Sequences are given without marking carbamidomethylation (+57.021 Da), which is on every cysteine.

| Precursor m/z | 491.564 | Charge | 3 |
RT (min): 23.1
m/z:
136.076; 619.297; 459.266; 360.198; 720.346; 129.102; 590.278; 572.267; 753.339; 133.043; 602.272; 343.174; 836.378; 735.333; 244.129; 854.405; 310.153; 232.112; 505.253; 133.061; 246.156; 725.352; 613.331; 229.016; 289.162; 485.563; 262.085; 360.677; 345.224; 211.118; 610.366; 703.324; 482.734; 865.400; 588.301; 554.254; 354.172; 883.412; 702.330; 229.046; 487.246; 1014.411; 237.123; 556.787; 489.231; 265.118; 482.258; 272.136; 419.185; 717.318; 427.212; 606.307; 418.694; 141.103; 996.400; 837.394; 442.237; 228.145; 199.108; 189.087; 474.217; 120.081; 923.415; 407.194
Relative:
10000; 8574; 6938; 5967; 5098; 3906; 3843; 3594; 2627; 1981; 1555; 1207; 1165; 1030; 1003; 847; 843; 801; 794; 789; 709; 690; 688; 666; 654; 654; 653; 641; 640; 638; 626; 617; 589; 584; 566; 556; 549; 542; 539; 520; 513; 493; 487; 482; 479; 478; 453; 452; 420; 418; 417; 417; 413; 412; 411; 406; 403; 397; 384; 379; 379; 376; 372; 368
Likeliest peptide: KDSTGTYTCVARN
Match confidence: 0.99
Not ruled out: none
Molecular formula: C59H97N19O23S
Calculated mass: 1471.6725 Da
Matched intensity: 78%
Bond coverage: 9 of 12
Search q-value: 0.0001
Protein's organism: Homo sapiens
Observed mass: 1471.670 Da
Peak labels:
m/z 133.06: y1
m/z 289.16: y2
m/z 360.20: y3
m/z 459.27: y4
m/z 619.30: y5
m/z 310.15: y5^2
m/z 720.35: y6
m/z 360.68: y6^2
m/z 883.41: y7
m/z 244.13: b2
m/z 489.23: b5
m/z 590.28: b6
m/z 753.34: b7
m/z 1014.41: b9
m/z 272.14: y2-NH3
m/z 343.17: y3-NH3
m/z 442.24: y4-NH3
m/z 602.27: y5-NH3
m/z 702.33: y6-H2O
m/z 703.32: y6-NH3
m/z 865.40: y7-H2O
m/z 572.27: b6-H2O
m/z 735.33: b7-H2O
m/z 836.38: b8-H2O
m/z 418.69: b8-H2O^2
m/z 419.19: b8-NH3^2
m/z 996.40: b9-H2O
m/z 485.56: prec-H2O^3
m/z 189.09: ST internal
m/z 228.15: AR internal
m/z 237.12: TY-CO internal
m/z 262.09: TC internal
m/z 265.12: TY internal
m/z 487.25: CVAR internal
m/z 133.04: Imm-C(cam)
m/z 136.08: Imm-Y

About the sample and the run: The material is from Homo sapiens. Sample details: material: frontal cortex; clinical group: Alzheimer's disease. Proteins were proteolysed with Lys-N. The measurements used Orbitrap Eclipse as the mass spectrometer and HCD for fragmentation.